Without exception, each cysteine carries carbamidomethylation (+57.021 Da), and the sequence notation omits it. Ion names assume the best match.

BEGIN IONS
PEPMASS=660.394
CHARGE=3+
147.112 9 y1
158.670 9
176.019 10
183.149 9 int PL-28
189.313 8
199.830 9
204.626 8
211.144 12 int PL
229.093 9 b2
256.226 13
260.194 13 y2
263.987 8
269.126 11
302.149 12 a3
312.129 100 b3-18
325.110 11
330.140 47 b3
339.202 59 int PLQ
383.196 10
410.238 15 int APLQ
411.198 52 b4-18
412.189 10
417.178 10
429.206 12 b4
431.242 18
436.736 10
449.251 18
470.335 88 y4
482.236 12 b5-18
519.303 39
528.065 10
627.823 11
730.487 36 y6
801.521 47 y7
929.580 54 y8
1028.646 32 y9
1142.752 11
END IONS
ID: [+43.0058]-ANTVAPLQIVQAFLPLLK
Assignment confidence: probable, 90%
Modifications: carbamylation on the N-terminus; Molecular formula: C93H155N23O24; Monoisotopic mass: 1978.1615 Da; Share of listed intensity explained: 72%; Bonds covered: 10 of 17; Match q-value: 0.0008; Precursor neutral mass: 1978.160 Da

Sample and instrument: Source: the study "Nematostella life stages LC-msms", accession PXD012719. Organism of origin: Nematostella vectensis. Cleavage enzyme: trypsin. Acquired on Q Exactive. Fragment peaks have been charge-reduced to 1+ wherever their charge could be determined.